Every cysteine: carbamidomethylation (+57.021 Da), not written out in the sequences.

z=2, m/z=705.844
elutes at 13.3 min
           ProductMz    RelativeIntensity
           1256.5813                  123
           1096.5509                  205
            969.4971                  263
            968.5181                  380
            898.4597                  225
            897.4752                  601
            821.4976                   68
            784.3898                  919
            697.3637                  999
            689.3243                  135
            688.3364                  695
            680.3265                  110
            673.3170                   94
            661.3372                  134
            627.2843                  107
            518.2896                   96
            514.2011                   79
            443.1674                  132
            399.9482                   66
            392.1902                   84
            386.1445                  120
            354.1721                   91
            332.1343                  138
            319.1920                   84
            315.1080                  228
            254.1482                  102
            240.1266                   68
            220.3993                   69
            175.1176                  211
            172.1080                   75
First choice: GPCQALSPPEAQR
Confidence in the match: very high
Not ruled out: none
PTMs: only the fixed ones; Monoisotopic mass: 1409.6721 Da; Share of listed intensity explained: 63%; Bonds covered: 7 of 12; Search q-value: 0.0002
Fragment matches:
y1	175.1176
y6	697.3637
y7	784.3898
y8	897.4752
y9	968.5181
y10	1096.5509
y11	1256.5813
b3	315.1080
b4	443.1674
b5	514.2011
b6	627.2843
y6-17	680.3265
PCQ internal	386.1445

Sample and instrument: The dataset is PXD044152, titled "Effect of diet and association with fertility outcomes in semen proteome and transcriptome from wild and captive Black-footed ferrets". Taxon: Mustela nigripes. Sample details: material: semen (pooled by diet group); method: C18 nanoLC 60 min, Orbitrap Exploris 480, data-dependent acquisition. Cleavage enzyme: trypsin.